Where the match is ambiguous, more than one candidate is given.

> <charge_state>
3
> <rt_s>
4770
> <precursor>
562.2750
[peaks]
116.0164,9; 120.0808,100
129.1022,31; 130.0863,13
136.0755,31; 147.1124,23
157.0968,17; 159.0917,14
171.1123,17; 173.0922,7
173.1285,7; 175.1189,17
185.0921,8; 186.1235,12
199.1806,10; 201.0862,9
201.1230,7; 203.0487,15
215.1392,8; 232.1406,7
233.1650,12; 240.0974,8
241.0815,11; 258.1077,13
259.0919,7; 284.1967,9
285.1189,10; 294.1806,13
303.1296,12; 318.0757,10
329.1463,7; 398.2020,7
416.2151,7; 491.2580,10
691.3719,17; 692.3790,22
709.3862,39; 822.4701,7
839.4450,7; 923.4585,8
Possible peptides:
  AEQEEEFISNTLFK [90%]
Molecular formula: C75H113N17O27
Precursor error: +2.4 ppm
Ion assignments:
147.1124: y1
294.1806: y2
709.3862: y6
822.4701: y7
201.0862: b2
329.1463: b3
129.1022: y1-H2O
130.0863: y1-NH3
691.3719: y6-H2O
173.0922: a2
285.1189: internal-SNT-H2O
303.1296: internal-SNT
416.2151: internal-ISNT
120.0808: imm F

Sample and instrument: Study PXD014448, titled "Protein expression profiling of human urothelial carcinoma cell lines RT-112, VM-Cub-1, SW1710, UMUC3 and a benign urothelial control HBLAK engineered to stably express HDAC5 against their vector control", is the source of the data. The origin of the sample is Homo sapiens. The study examines how stable lentiviral overexpression of HDAC5 changes the proteome of four urothelial carcinoma cell lines (RT112, VM-Cub-1, SW1710, UM-UC-3), each compared with its vector-only control. A benign immortalized urothelial cell line (HBLAK) with vector only was included as a non-cancerous reference. The sample: strain: RT-112; material: cultured cells; genotype: HDAC5 overexpression (lentiviral); health: urothelial carcinoma; medium: DMEM GlutaMAX with 10% fetal calf serum. Proteolytic enzyme: trypsin. The instrument was Q Exactive, and the fragmentation method was HCD.